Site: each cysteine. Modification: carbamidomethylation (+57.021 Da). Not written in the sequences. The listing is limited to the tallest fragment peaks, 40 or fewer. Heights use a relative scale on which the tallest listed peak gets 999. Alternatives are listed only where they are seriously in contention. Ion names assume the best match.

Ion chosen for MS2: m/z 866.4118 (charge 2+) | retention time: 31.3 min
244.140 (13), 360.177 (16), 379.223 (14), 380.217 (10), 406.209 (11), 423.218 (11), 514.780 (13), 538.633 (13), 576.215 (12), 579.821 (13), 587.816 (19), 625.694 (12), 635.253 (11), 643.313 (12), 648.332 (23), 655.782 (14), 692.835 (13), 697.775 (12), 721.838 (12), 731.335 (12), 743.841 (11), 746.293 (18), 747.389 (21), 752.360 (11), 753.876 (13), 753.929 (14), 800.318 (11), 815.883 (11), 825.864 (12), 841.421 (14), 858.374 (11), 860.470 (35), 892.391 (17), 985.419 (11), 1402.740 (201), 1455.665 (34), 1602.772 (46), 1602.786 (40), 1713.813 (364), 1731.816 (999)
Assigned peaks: 406.209 y4, 648.332 y6 +LE, 892.391 y8 +ED, 1602.772 y14, 244.140 y2-18, 1731.816 prec
Interpretation: EPGLEWKEDLESGSR
Match probability: 90%
Other contenders: none in contention
Molecular formula: C74H114N20O28
Theoretical neutral mass: 1730.8111 Da
Bond coverage: 4 of 14
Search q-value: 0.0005
From protein: Dihydroorotase (CCNA_00392, A0A0H3C5S1)
Position in protein: 67-81
Protein's organism: Caulobacter vibrioides
Neutral mass: 1730.809 Da
Residues the ladder does not order: P2-K7, E8-D9, L10-E11, S12-R15

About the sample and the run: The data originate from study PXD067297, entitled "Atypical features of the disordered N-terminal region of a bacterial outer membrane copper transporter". The analysed material came from Caulobacter vibrioides NA1000. Recorded for this sample: strain: NA1000; medium: PYE. Protease for the digest: trypsin. The data come from timsTOF Pro.